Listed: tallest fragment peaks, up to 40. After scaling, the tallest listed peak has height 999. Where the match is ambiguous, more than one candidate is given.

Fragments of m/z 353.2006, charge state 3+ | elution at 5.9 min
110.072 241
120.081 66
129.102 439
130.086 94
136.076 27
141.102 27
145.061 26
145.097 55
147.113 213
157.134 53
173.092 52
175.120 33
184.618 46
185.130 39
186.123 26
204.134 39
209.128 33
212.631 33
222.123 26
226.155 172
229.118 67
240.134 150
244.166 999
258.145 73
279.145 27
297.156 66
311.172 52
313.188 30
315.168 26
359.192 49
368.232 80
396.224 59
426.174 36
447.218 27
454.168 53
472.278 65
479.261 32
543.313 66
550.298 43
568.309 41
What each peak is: 147.11 y1 +K | 244.17 y2 +P | 359.19 y3 +D | 472.28 y4 +L | 543.31 y5 +A | 258.15 b2 +EK | 315.17 b3 +G | 129.10 y1-H2O | 130.09 y1-NH3 | 226.16 y2-H2O | 240.13 b2-H2O | 297.16 b3-H2O | 396.22 b4-H2O | 568.31 b6-H2O | 145.10 int(TA-CO) | 157.13 int(AL-CO) | 173.09 int(TA) | 185.13 int(AL) | 186.12 int(KG) | 229.12 int(LD)
What it could be:
1. EKGVTALDPK, 99%
Mods: none; Molecular formula: C46H80N12O16; Precursor mass error: -1.5 ppm; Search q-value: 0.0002; Species: Brachypodium distachyon; Observed mass: 1056.580 Da; Order taken from the database: E1-K2, V4-T5

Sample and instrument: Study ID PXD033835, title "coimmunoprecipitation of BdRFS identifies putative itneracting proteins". Derived from Brachypodium distachyon. Proteins were proteolysed with trypsin. Instrument used: Q Exactive HF. Fragmentation used: HCD.